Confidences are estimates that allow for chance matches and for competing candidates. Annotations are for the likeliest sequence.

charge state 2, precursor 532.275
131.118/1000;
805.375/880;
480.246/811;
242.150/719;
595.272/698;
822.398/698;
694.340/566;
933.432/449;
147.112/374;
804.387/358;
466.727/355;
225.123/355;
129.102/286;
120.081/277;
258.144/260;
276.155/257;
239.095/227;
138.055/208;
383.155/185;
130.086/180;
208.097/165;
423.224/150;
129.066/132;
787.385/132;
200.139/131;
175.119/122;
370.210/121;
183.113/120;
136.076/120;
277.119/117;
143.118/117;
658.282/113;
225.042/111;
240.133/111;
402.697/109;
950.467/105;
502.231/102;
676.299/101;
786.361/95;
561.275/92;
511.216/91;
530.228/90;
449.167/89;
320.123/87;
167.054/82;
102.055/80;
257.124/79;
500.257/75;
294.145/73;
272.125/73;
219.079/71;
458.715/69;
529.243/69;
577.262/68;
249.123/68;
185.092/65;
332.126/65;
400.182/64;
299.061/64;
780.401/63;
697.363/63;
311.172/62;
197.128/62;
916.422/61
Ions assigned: 102.055 [immonium E]; 120.081 [immonium F]; 129.102 [y1-H2O]; 130.086 [y1-NH3]; 147.112 [y1]; 225.123 [b2-NH3]; 242.150 [b2]; 249.123 [FE-CO internal]; 257.124 [QQ internal]; 258.144 [y2-H2O]; 272.125 [VDG internal]; 276.155 [y2]; 277.119 [FE internal]; 320.123 [DGF internal]; 370.210 [b3]; 400.182 [QVDG internal]; 402.697 [y7-H2O^2]; 423.224 [y3]; 449.167 [DGFE internal]; 466.727 [y8-H2O^2]; 480.246 [y4]; 577.262 [y5-H2O]; 595.272 [y5]; 694.340 [y6]; 804.387 [y7-H2O]; 805.375 [y7-NH3]; 822.398 [y7]; 933.432 [y8-NH3]
Sequence: LQQVDGFEK
Est. probability: 99%
PTMs: none | Intensity explained: 65% | Cleavages seen: 7 of 8 | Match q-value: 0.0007 | Protein match: rRNA N(6)-adenosine-methyltransferase METTL5 (METTL5, Q9NRN9) | Protein positions: 13-21 | Taxon: Homo sapiens

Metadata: Species of origin: Homo sapiens. Sample details: strain: OSU-CLL; material: cells; treatment: alkyne-tagged analog 19; time: 2 h; extract: click-chemistry biotin azide streptavidin pull-down, tryptic digest. Enzyme used for proteolysis: trypsin. The fragmentation method was HCD, and the measurements were made on Orbitrap Fusion Lumos.